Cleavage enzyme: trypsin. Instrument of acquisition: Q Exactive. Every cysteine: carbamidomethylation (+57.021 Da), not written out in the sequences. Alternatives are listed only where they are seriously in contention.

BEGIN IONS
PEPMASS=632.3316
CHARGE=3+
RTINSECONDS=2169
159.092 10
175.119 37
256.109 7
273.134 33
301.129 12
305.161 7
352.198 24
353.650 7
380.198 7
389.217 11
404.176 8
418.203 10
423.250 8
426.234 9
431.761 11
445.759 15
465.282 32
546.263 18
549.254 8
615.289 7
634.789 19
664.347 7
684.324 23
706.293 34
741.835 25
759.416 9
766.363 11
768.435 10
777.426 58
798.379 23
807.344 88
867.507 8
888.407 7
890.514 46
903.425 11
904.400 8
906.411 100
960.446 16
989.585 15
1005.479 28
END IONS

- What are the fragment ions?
    175.119 y1
  418.203 y3
  546.263 y4
  706.293 y5
  353.650 y5++
  807.344 y6
  404.176 y6++
  906.411 y7
  1005.479 y8
  352.198 b3
  465.282 b4
  777.426 b7
  389.217 b7++
  890.514 b8
  445.759 b8++
  989.585 b9
  888.407 y7-H2O
  759.416 b7-H2O
  426.234 internal LPTN

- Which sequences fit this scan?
  ITHLPTNIVVTCQNER, near certain, 99%

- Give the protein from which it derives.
  Peptide chain release factor 2 (prfB, Q0RR11), residues 260 to 275.

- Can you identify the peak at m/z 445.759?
  m/z 445.759, ion b8++, the first 8 residues (ITHLPTNI), charge 2+.

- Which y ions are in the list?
  y1, y3, y4, y5, y6, y7 and y8.